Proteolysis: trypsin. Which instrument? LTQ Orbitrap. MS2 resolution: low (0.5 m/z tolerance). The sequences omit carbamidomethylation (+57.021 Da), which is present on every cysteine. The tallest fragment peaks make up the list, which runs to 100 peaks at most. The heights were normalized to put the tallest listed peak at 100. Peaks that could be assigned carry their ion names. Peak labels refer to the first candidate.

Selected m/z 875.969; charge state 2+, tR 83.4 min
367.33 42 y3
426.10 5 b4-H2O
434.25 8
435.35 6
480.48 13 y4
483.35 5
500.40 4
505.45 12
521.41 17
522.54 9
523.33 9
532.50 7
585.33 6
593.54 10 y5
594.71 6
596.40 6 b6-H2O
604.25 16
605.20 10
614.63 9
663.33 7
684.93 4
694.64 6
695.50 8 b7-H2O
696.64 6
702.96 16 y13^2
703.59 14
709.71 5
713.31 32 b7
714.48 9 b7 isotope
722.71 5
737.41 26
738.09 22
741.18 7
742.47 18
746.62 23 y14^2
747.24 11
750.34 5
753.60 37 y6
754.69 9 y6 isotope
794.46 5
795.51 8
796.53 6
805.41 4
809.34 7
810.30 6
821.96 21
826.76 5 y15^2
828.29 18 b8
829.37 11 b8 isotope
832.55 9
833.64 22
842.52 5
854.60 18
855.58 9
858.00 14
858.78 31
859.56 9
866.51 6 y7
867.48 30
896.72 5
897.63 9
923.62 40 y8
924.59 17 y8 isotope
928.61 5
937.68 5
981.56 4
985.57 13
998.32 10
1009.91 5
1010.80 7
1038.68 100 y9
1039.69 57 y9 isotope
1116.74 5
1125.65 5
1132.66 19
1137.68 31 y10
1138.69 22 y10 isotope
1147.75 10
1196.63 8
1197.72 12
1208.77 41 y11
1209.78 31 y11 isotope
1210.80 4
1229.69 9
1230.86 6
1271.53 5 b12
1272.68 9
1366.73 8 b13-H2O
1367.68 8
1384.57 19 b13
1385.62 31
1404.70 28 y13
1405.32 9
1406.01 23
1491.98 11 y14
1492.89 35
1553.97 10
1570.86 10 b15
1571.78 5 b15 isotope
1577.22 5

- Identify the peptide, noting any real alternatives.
  * VCSPVAVDGLCLLSVR[Label:13C(6)] | 99%

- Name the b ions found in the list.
  b7, b8, b12, b13 and b15.

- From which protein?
  Transmembrane glycoprotein NMB (Gpnmb, Q99P91), residues 444 to 459.

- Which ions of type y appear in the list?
  y3, y4, y5, y6, y7, y8, y9, y10, y11, y13, y14 and y15.

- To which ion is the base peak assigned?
  m/z 1038.68 corresponds to y9, i.e. the last 9 residues (DGLCLLSVR), charge 1+.